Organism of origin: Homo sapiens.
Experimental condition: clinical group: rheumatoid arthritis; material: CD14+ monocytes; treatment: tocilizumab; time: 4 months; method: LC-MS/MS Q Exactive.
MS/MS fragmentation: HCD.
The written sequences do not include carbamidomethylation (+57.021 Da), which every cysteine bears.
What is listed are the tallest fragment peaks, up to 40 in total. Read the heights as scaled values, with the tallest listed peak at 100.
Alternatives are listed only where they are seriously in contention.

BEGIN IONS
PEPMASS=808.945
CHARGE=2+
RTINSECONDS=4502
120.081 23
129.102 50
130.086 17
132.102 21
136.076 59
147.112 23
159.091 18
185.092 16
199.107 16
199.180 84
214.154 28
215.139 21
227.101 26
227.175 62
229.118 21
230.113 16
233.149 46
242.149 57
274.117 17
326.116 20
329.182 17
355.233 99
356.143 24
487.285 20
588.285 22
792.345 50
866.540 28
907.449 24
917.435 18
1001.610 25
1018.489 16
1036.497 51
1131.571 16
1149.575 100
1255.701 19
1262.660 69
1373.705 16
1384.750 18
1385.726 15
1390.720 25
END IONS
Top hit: LLQIIERYPEETL
Estimated confidence: confident
Chemical formula: C74H121N17O23
Calculated monoisotopic mass: 1615.8821 Da
Matched intensity: 71%
Measured neutral mass: 1615.875 Da
Annotation: [(132.102, "y(1)"), (233.149, "y(2)"), (588.285, "y(5)"), (907.449, "y(7)"), (1036.497, "y(8)"), (1149.575, "y(9)"), (1262.660, "y(10)"), (1390.720, "y(11)"), (227.175, "b(2)"), (355.233, "b(3)"), (866.540, "b(7)"), (1255.701, "b(10)"), (1384.750, "b(11)"), (215.139, "y(2)-H2O"), (1018.489, "y(8)-H2O"), (1131.571, "y(9)-H2O"), (199.180, "a(2)"), (199.107, "int PE-CO"), (214.154, "int LQ-CO"), (227.101, "int PE"), (242.149, "int LQ"), (356.143, "int PEE"), (136.076, "immonium Y")]